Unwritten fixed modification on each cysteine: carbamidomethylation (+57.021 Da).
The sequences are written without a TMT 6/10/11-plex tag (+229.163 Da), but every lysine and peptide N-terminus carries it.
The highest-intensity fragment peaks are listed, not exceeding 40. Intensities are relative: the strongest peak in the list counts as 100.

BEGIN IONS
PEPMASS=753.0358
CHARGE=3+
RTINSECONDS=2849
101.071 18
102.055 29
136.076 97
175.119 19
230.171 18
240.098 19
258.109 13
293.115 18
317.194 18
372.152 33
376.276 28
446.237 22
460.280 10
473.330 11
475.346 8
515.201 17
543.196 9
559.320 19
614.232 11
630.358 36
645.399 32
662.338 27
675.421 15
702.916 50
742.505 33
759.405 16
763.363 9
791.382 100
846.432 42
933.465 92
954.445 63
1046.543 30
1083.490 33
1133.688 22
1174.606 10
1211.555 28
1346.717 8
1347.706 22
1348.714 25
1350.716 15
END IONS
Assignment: MVSDEYEQLSSEALEAAR (0.99)
Mods: only the fixed ones
Mass error: +3.2 ppm
Backbone bonds with an ion: 14 of 17
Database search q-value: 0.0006
Precursor neutral mass: 2256.086 Da
Order not fixed by the main ion series: M1-V2, S3-D4
What each peak is: [(101.071, "imm. Q"), (102.055, "imm. E"), (136.076, "imm. Y"), (175.119, "y1+"), (230.171, "intact tag"), (240.098, "internal EQ-H2O"), (258.109, "internal EQ"), (293.115, "internal EY"), (317.194, "y3+"), (446.237, "y4+"), (460.280, "b2+"), (559.320, "y5+"), (630.358, "y6+"), (662.338, "b4+"), (759.405, "y7+"), (791.382, "b5+"), (846.432, "y8+"), (933.465, "y9+"), (954.445, "b6+"), (1046.543, "y10+"), (1083.490, "b7+"), (1174.606, "y11+"), (1211.555, "b8+")]

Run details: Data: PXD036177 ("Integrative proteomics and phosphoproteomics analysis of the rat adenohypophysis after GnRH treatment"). This one is from Rattus norvegicus. The study asks how gonadotropin-releasing hormone (GnRH) stimulation changes protein abundance and protein phosphorylation in the rat adenohypophysis, in relation to FSH synthesis and secretion. Male rats received a GnRH analog (gonadorelin) or served as negative controls, three pooled replicates per group. Samples were TMT-labelled, combined, fractionated by high-pH HPLC and analysed for the proteome and an IMAC-enriched phosphoproteome. Digestion: trypsin. Acquisition: HCD on Q Exactive HF.